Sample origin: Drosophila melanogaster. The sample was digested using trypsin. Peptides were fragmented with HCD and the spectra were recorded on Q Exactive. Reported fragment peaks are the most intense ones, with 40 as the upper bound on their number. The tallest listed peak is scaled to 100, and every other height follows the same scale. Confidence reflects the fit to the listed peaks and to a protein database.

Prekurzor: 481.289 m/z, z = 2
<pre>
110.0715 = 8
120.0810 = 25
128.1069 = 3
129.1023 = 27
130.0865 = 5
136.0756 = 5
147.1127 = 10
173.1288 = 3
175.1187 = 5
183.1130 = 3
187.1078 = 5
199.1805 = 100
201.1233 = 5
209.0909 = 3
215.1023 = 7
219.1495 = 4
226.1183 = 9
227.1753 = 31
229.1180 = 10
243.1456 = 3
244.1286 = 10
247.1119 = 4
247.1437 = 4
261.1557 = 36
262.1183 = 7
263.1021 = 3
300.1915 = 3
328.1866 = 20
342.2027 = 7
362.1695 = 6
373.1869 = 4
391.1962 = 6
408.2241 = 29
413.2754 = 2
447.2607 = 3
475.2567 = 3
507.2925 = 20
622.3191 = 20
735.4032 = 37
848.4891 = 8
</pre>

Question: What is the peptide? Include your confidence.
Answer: LLLDVFNK (confident)

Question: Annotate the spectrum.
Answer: a2 (199.1805); y6 (735.4032); y2 (261.1557); b2 (227.1753); y3 (408.2241); y1-H2O (129.1023); immonium F (120.0810); int LDV (328.1866); y5 (622.3191); y4 (507.2925); int LD (229.1180); y2-NH3 (244.1286); y1 (147.1127); y7 (848.4891); int FN (262.1183); int DV (215.1023); int LLD (342.2027); int DVF (362.1695); y3-NH3 (391.1962); int LD-CO (201.1233); y1-NH3 (130.0865); int DV-CO (187.1078); int VF (247.1437); int VF-CO (219.1495); y2-H2O (243.1456); int LDVF (475.2567)

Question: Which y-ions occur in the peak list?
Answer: y1, y2, y3, y4, y5, y6 and y7.